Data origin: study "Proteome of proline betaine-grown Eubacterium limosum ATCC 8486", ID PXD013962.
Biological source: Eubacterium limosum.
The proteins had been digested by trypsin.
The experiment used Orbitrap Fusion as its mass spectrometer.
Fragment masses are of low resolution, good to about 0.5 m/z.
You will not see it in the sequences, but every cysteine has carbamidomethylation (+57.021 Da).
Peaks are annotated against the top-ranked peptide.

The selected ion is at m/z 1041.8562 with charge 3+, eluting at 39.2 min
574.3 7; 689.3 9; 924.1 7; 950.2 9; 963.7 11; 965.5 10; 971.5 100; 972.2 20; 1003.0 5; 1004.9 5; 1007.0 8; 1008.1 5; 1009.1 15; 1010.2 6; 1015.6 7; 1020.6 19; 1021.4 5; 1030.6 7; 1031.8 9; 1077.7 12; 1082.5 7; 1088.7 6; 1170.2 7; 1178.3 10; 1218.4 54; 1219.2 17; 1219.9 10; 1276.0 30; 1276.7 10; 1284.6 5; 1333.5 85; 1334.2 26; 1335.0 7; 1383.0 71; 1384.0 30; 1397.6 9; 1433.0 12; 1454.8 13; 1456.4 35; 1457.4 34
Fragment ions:
971.5 y25+++
1333.5 y23++
1383.0 y24++
1218.4 y21++
1456.4 y25++
1276.0 y22++
1009.1 y26+++
1077.7 y18++
963.7 y16++
689.3 b6
574.3 b5
Shortlist: {"VIM[Oxidation]VDDPALEVYTTEPYVHAFTEIINK": 0.90}
Error: -1.7 ppm; Matched intensity: 57%; Bond coverage: 8 of 26; Protein match: Electron transfer flavoprotein subunit alpha (B2M23_01170, A0A0U3GD27); Residues: 66-92; Taxon: Eubacterium limosum; Measured neutral mass: 3122.547 Da; Residues the ladder does not order: P7-L9, E10-V11, Y12-K27